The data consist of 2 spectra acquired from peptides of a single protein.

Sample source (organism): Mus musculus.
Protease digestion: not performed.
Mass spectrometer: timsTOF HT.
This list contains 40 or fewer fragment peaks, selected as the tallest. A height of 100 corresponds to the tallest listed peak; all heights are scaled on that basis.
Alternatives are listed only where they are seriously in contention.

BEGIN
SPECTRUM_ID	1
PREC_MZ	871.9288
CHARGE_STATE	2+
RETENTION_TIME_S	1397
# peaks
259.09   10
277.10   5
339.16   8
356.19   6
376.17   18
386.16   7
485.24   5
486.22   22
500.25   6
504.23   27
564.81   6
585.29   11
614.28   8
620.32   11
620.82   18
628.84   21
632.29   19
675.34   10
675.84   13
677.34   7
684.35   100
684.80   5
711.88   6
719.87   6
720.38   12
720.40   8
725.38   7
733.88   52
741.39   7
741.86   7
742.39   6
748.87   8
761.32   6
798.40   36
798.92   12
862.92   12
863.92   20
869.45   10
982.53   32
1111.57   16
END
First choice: LEDLNRQLEQQVEE
Estimated confidence: 99%
What each peak is: 277.10 is y2 | 376.17 is y3 | 504.23 is y4 | 632.29 is y5 | 761.32 is y6 | 585.29 is b5 | 741.39 is b6 | 869.45 is b7 | 982.53 is b8 | 1111.57 is b9 | 620.32 is b10^2 | 684.35 is b11^2 | 733.88 is b12^2 | 798.40 is b13^2 | 259.09 is y2-18 | 486.22 is y4-18 | 614.28 is y5-18 | 741.86 is y12-18^2 | 675.34 is b11-18^2 | 675.84 is b11-17^2 | 725.38 is b12-17^2 | 862.92 is precursor-18^2 | 356.19 is internal QQV | 386.16 is internal EQQ | 485.24 is internal EQQV

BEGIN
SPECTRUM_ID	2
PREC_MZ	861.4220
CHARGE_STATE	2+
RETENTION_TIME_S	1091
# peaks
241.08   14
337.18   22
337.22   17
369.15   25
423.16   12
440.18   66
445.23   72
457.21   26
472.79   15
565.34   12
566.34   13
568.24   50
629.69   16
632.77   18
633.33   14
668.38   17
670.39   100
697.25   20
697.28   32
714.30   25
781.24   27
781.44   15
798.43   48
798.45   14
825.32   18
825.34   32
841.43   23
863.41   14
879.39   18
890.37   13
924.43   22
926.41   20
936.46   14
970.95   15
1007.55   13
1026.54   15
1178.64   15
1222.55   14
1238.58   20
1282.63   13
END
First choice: [Gln->pyro-Glu]-QEQAQEQVQPKPLES
Estimated confidence: 99%
What each peak is: 445.23 is y4 | 798.43 is y7 | 241.08 is b2 | 369.15 is b3 | 440.18 is b4 | 568.24 is b5 | 697.28 is b6 | 825.34 is b7 | 1007.55 is y9-18 | 633.33 is y11-17^2 | 423.16 is b4-17 | 457.21 is internal EQAQ | 565.34 is internal PKPLE

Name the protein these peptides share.
Apolipoprotein A-IV (Apoa4, P06728).

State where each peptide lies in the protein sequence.
LEDLNRQLEQQVEE (289-302), QEQAQEQVQPKPLES (381-395).

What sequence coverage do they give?
A total of 29 of 395 residues (7%).